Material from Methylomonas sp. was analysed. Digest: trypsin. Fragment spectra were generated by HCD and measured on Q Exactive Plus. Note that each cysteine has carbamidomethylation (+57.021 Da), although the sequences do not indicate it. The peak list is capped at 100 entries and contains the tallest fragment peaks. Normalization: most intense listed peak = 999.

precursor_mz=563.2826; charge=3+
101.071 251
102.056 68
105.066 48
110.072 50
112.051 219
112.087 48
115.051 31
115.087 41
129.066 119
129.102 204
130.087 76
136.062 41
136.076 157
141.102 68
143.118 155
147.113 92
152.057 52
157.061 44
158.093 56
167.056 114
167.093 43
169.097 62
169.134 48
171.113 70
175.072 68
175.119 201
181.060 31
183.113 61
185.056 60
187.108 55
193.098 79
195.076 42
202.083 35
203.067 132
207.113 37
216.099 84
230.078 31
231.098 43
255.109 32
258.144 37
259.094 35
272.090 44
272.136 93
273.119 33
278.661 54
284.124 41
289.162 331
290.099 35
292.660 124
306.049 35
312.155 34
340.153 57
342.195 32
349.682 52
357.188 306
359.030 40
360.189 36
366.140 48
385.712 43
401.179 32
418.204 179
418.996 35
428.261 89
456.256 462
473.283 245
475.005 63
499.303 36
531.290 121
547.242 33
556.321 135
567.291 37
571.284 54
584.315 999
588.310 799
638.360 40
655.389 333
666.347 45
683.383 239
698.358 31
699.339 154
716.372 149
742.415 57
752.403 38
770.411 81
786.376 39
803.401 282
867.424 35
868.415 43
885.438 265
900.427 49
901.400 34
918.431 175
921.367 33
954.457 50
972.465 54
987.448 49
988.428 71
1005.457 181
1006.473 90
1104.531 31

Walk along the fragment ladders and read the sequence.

Charge 3+ and m/z 563.2826 put the neutral mass of the precursor at 1686.826 Da.

y ions, from the C-terminus, starting at water plus a proton (19.018):
y1 175.119: +156.101 = R
y2 289.162: +114.043 = N
y3 418.204: +129.042 = E
y4 531.290: +113.086 = L/I
y5 588.310: +57.020 = G
y6 716.372: +128.062 = Q
y7 803.401: +87.029 = S
y8 918.431: +115.030 = D
y9 1005.457: +87.026 = S
y10 1104.531: +99.074 = V
MH+ minus the last y ion: 583.30 = unidentified residues

b series | from N-terminus | start H+ (1.007):
b? 357.188: +356.181 = unidentified residues
b? 456.256: +99.068 = V
b? 584.315: +128.059 = Q
b? 683.383: +99.068 = V
b? 770.411: +87.028 = S
b? 885.438: +115.027 = D
b? 972.465: +87.027 = S

These singly charged ions give only part of the sequence: <gap 356.181>VQVSDSQGLENR. L = Leu or Ile.

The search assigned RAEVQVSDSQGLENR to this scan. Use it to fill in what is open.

- RAE: calculated 356.181, observed 356.181
The whole peptide comes to 1686.829 Da, against 1686.826 measured.

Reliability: almost certain
Peak annotations: 101.071 -> imm Q | 102.056 -> imm E | 112.087 -> imm R-NH3 | 143.118 -> GL-CO internal | 158.093 -> y(1)-NH3 | 169.097 -> VS-H2O internal | 171.113 -> GL internal | 175.072 -> SD-CO internal | 175.119 -> y(1) | 185.056 -> SD-H2O internal | 187.108 -> VS internal | 203.067 -> SD internal | 216.099 -> SQ internal | 255.109 -> SQG-H2O internal | 272.136 -> y(2)-NH3 | 273.119 -> SQG internal | 289.162 -> y(2) | 290.099 -> SDS internal | 292.660 -> b(5)++ | 342.195 -> b(6)++ | 349.682 -> y(6)-H2O++ | 357.188 -> b(3) | 385.712 -> b(7)++ | 401.179 -> y(3)-NH3 | 418.204 -> y(3) | 428.261 -> a(4) | 456.256 -> b(4) | 531.290 -> y(4) | 556.321 -> a(5) | 567.291 -> b(5)-NH3 | 571.284 -> y(5)-NH3 | 584.315 -> b(5) | 588.310 -> y(5) | 655.389 -> a(6) | 666.347 -> b(6)-NH3 | 683.383 -> b(6) | 698.358 -> y(6)-H2O | 699.339 -> y(6)-NH3 | 716.372 -> y(6) | 752.403 -> b(7)-H2O | 770.411 -> b(7) | 786.376 -> y(7)-NH3 | 803.401 -> y(7) | 867.424 -> b(8)-H2O | 868.415 -> b(8)-NH3 | 885.438 -> b(8) | 900.427 -> y(8)-H2O | 901.400 -> y(8)-NH3 | 918.431 -> y(8) | 954.457 -> b(9)-H2O | 972.465 -> b(9) | 987.448 -> y(9)-H2O | 988.428 -> y(9)-NH3 | 1005.457 -> y(9) | 1104.531 -> y(10)